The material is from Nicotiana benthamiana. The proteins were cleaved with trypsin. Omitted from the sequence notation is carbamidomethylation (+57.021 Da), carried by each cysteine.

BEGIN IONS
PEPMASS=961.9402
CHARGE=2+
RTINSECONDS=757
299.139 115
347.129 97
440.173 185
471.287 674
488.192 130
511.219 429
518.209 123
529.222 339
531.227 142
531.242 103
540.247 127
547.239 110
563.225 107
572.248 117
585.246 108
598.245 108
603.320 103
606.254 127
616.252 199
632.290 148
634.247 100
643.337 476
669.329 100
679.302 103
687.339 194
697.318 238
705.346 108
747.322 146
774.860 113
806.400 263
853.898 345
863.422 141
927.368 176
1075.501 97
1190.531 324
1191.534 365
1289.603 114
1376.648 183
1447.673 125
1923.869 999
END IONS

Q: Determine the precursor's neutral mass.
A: Neutral mass: 1921.866 Da; formula: (m/z − 1.00728) × 2.

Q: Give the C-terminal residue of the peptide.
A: Lysine [K].

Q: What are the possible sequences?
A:
- ESTGTASVDDPGYGDPVQK, probability 0.99

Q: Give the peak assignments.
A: 471.287: y4+; 529.222: b6-H2O+; 547.239: b6+; 616.252: b7-H2O+; 643.337: y6+; 774.860: y15++; 806.400: y7+; 853.898: y17++; 863.422: y8+; 1075.501: y10+; 1190.531: y11+; 1191.534: y11+ isotope; 1289.603: y12+; 1376.648: y13+; 1447.673: y14+

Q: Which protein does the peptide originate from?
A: Uncharacterized protein LOC104235558 (LOC104235558, A0A1U7X9W6, Nicotiana sylvestris), residues 144 to 162 (not unique: other genes encoding it, 1).

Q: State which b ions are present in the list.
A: b6.